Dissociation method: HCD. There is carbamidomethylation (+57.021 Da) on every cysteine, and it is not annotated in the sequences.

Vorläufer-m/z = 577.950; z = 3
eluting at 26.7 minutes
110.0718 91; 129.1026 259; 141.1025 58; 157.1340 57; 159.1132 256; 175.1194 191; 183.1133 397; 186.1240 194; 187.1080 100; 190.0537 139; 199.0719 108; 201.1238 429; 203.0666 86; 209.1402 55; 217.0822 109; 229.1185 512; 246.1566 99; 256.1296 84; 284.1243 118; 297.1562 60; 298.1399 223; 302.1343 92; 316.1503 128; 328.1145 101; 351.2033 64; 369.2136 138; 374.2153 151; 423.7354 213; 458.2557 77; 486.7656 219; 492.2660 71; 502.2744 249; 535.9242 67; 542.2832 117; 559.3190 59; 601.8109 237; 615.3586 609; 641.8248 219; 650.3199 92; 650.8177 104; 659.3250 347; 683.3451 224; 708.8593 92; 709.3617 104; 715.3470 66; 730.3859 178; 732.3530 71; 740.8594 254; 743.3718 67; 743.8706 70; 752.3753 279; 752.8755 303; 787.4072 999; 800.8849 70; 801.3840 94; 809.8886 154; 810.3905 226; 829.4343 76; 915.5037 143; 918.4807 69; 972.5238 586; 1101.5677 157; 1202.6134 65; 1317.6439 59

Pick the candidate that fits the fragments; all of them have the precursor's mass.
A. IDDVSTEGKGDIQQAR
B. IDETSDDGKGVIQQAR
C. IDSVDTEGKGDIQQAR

Answer: C

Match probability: 90%
Ions assigned:
- 175.1194: y1
- 246.1566: y2
- 374.2153: y3
- 502.2744: y4
- 615.3586: y5
- 730.3859: y6
- 787.4072: y7
- 915.5037: y8
- 458.2557: y8^2
- 972.5238: y9
- 486.7656: y9^2
- 1101.5677: y10
- 1202.6134: y11
- 601.8109: y11^2
- 1317.6439: y12
- 659.3250: y12^2
- 708.8593: y13^2
- 752.3753: y14^2
- 809.8886: y15^2
- 229.1185: b2
- 316.1503: b3
- 542.2832: y10-H2O^2
- 650.3199: y12-H2O^2
- 650.8177: y12-NH3^2
- 743.3718: y14-H2O^2
- 800.8849: y15-H2O^2
- 298.1399: b3-H2O
- 201.1238: a2
- 159.1132: int(SV-CO)
- 186.1240: int(GK)
- 187.1080: int(SV)
- 199.0719: int(DT-H2O)
- 203.0666: int(DS)
- 217.0822: int(DT)
- 284.1243: int(DSV-H2O)
- 302.1343: int(DSV)
- 709.3617: y13^2+i
- 743.8706: y14-H2O^2+i
- 752.8755: y14^2+i
- 801.3840: y15-H2O^2+i
- 810.3905: y15^2+i